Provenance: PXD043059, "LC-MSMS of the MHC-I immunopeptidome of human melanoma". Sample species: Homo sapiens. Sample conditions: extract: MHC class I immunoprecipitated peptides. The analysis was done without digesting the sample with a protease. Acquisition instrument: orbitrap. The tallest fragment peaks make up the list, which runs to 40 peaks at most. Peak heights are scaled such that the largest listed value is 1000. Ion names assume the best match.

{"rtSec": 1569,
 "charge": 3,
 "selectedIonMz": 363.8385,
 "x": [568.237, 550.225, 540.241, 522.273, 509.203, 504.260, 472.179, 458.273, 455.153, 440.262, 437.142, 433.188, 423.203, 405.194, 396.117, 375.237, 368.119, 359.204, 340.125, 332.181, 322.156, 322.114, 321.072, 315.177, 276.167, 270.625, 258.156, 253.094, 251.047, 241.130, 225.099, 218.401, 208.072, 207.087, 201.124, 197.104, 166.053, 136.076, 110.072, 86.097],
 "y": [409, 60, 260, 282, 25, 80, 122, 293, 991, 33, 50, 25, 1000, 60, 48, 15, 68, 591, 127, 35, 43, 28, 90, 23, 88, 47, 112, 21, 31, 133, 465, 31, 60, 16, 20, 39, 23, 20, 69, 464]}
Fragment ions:
166.053 y1 +M[Oxidation]
322.156 y2 +R
423.203 y3 +T
522.273 y4 +V
225.099 b2 +SH
340.125 b3 +D
455.153 b4 +D
568.237 b5 +I
258.156 y2-CH4SO
359.204 y3-CH4SO
405.194 y3-H2O
458.273 y4-CH4SO
504.260 y4-H2O
207.087 b2-H2O
322.114 b3-H2O
437.142 b4-H2O
550.225 b5-H2O
197.104 a2
540.241 a5
201.124 VT internal
253.094 HD internal
368.119 HDD internal
86.097 imm. L/I
110.072 imm. H
ID: SHDDIVTRM[Oxidation] (prob. 99%)
Calculated monoisotopic mass: 1088.4921 Da | Mass error: +1.5 ppm | Explained intensity: 87% | Cleavages seen: 7 of 8 | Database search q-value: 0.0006 | From protein: Histone acetyltransferase KAT5 (KAT5, Q92993) | Location: 221-229 | Organism: Homo sapiens